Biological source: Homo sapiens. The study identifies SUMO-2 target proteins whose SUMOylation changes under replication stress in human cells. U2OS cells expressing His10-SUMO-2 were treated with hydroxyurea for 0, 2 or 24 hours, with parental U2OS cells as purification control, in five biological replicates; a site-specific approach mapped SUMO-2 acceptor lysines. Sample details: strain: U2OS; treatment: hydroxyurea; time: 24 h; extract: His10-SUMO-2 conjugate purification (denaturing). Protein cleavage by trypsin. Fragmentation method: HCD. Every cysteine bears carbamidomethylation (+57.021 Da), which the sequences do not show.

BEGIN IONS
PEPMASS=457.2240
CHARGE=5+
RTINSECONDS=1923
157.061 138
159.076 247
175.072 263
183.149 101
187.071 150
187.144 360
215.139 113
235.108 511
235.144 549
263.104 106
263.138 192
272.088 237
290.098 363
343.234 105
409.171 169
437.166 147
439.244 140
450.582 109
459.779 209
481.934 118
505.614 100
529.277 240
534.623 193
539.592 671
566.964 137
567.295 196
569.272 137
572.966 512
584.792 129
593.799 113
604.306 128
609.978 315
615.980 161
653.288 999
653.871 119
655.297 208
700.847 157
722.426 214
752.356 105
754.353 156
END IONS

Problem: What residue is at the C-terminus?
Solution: That is lysine (K).

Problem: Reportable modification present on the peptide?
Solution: Affirmative: oxidation on M11.

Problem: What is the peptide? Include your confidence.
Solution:
- SSDFEDSAHLM(ox)QPVHNKPVK (confidence 0.99)

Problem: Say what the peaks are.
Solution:
- 343.234: y3
- 722.426: y6
- 459.779: y8^2
- 653.871: y11^2
- 481.934: y12^3
- 505.614: y13^3
- 534.623: y14^3
- 572.966: y15^3
- 615.980: y16^3
- 175.072: b2
- 290.098: b3
- 437.166: b4
- 157.061: b2-H2O
- 272.088: b3-H2O
- 409.171: a4

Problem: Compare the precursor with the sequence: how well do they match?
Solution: With a calculated m/z of 457.2232, the error comes to +1.7 ppm.

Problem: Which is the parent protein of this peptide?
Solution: RNA/RNP complex-1-interacting phosphatase (DUSP11, O75319), residues 215 to 234.

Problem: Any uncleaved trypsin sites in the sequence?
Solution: No, none.

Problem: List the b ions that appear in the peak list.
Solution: b2, b3 and b4.